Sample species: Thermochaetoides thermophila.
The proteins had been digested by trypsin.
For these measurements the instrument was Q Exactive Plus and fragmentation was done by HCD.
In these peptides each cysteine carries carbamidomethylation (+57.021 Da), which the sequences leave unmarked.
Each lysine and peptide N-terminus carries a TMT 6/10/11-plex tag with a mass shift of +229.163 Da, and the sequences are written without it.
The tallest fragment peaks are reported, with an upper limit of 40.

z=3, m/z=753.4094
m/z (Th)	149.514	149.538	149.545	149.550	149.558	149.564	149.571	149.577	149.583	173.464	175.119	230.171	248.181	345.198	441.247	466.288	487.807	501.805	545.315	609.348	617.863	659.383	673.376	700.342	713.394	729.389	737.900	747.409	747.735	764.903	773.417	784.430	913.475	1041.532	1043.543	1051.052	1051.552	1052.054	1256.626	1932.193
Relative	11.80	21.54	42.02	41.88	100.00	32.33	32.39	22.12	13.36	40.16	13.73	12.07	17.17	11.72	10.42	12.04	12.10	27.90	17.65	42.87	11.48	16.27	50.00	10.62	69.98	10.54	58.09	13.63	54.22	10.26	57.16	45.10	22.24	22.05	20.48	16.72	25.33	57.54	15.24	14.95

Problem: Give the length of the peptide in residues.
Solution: Residue count: 17.

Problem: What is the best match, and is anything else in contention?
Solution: DKTQASQQEAPASPSVR
Match confidence: 99%

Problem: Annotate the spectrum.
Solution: y_1 = 175.119, y_7 = 713.394, y_8 = 784.430, y_9 = 913.475, y_10 = 1041.532, y_12 = 1256.626, b_1 = 345.198, b_4++ = 466.288, b_5++ = 501.805, b_6++ = 545.315, b_7++ = 609.348, b_8++ = 673.376, b_9++ = 737.900, b_10++ = 773.417, y_4-NH3 = 441.247, b_9-NH3++ = 729.389, b_10-NH3++ = 764.903, prec-H2O+++ = 747.409, prec-NH3+++ = 747.735, tag ion = 230.171